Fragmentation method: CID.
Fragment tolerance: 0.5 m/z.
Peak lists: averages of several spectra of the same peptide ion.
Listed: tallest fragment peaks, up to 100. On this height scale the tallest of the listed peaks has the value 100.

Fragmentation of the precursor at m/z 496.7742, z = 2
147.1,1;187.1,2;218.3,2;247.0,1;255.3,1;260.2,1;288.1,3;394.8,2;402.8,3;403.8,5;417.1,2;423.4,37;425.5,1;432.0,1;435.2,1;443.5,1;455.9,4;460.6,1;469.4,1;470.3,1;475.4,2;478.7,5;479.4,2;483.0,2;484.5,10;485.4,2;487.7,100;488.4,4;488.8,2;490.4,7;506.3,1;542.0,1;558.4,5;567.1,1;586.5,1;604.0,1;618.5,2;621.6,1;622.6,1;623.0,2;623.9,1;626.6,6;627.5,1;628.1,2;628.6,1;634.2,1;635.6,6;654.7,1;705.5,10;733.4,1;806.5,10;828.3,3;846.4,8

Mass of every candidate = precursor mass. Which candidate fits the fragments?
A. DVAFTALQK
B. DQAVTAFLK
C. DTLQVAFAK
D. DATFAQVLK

D, which is DATFAQVLK. b and y ions that find a matching peak: 2 for A, 6 for B, 4 for C and 14 for D.

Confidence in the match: 0.99
Fragment ions: 288.1 b3, 394.8 y7-H2O++, 403.8 y7++, 417.1 b4-H2O, 487.7 p-H2O++, 558.4 y5, 705.5 y6, 806.5 y7, 846.4 b8